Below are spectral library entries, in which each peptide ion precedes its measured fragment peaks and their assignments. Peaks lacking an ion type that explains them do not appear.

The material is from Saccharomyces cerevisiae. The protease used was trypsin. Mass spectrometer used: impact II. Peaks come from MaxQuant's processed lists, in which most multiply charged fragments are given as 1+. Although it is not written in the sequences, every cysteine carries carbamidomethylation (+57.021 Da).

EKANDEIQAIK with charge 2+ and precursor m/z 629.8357
240.135 48 b2-H2O
260.194 22 y2
329.181 20 b3
359.118 20 int(NDE)
459.294 13 y4
701.420 10 y6
816.457 25 y7
928.443 27 b8
930.488 17 y8
1001.519 36 y9
1129.620 90 y10
1258.662 100 prec
Confidence: high, 99%

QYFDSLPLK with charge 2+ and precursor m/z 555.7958
260.199 19 y2
264.136 21 a2
274.118 9 b2-H2O
275.104 4 b2-NH3
292.129 5 b2
357.251 100 y3
410.237 5 y7++
421.183 3 b3-H2O
422.171 3 b3-NH3
470.336 14 y4
537.202 3 b4-NH3
623.248 19 b5-H2O
654.383 2 y6-H2O
672.393 33 y6
736.325 16 b6-H2O
754.329 3 b6
982.512 7 y8
Confidence: high, 99%

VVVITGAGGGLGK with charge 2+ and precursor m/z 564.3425
298.214 50 b3
314.206 6 int(VIT)
411.296 14 b4
456.271 17 y11-H2O++
488.279 9 y6
512.339 4 b5
555.347 8 prec-H2O++
559.310 4 y7
616.344 45 y8
640.391 5 b7
717.394 100 y9
812.457 5 y10-H2O
830.476 49 y10
929.539 24 y11
930.550 26 y11 M+1
Confidence: high, 99%

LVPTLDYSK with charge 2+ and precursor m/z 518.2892
216.133 3 y2-H2O
234.148 4 y2
397.210 16 y3
427.220 16 int(PTLD)
479.216 2 int(LDYS)
512.237 8 y4
590.287 3 int(PTLDY)
607.305 3 y5-H2O
625.319 6 y5
726.370 29 y6
805.416 3 y7-H2O
823.421 100 y7
Confidence: high, 99%

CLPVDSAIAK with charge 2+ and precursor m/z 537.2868
218.151 10 y2
246.127 100 a2
274.103 11 int(DSA)
274.124 12 b2
312.154 14 int(PVD)
331.233 6 y3
399.189 11 int(PVDS)
470.224 36 int(PVDSA)
489.298 8 y5
583.305 11 int(PVDSAI)
604.328 17 y6
686.380 3 y7-NH3
703.397 14 y7
800.448 85 y8
913.529 4 y9
Confidence: high, 99%